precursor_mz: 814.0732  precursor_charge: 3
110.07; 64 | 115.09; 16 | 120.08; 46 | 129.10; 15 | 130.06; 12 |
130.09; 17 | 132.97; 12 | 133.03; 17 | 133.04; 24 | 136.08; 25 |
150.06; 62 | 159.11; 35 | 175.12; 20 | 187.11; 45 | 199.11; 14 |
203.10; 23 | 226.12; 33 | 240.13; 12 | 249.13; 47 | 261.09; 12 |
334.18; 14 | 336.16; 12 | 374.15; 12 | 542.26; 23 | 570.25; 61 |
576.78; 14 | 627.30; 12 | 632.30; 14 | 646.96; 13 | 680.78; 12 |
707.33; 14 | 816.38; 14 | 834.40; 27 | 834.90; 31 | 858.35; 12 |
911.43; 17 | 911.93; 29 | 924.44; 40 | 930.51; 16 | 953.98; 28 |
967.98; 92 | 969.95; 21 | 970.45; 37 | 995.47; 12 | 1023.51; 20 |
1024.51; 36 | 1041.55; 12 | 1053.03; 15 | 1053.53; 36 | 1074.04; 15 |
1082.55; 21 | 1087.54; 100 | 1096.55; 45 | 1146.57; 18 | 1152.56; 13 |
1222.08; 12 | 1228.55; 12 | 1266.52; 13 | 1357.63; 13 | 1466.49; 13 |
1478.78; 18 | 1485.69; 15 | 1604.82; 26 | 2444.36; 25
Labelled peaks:
| m/z | ion |
|---|---|
| 150.06 | y1 +M |
| 249.13 | y2 +V |
| 336.16 | y3 +S |
| 203.10 | b2 +TT |
| 570.25 | b5 +TEH |
| 924.44 | b9 |
| 1023.51 | b10 +V |
| 1152.56 | b11 +E |
| 576.78 | b11 2+ |
| 834.40 | b15 2+ |
| 911.43 | b17 2+ +PG |
| 967.98 | b18 2+ +I |
| 1024.51 | b19 2+ +I |
| 1053.03 | b20 2+ +G |
| 1096.55 | b21 2+ +S |
| 1041.55 | y10-NH3 |
| 632.30 | b12-H2O 2+ |
| 1087.54 | b21-H2O 2+ |
| 542.26 | a5 |
| 159.11 | int(SV-CO) |
| 187.11 | int(SV) |
| 110.07 | immonium H |
| 834.90 | b15 2+ M+1 |
| 911.93 | b17 2+ M+1 |
| 1053.53 | b20 2+ M+1 |
What it could be:
1) TTTEHPSAVVEETERPGIIGSVM (secure)
PTMs: none
Molecular formula: C103H170N28O38S
Calculated mass: 2439.1952 Da
Error: +1.1 ppm
Intensity explained: 57%
Measured neutral mass: 2439.198 Da
Termini: one end was not made by the enzyme
Residues the ladder does not order: T3-H5, P6-V9, E12-R15, P16-G17

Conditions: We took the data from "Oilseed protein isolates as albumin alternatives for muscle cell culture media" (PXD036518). Experimental condition: organism: Brassica napus; material: rapeseed protein isolate; extract: alkaline extraction, acid precipitation, soluble at pH 7.2, ultrafiltration 3 kDa. The digestion used trypsin. Measured on Orbitrap Exploris 480 (HCD).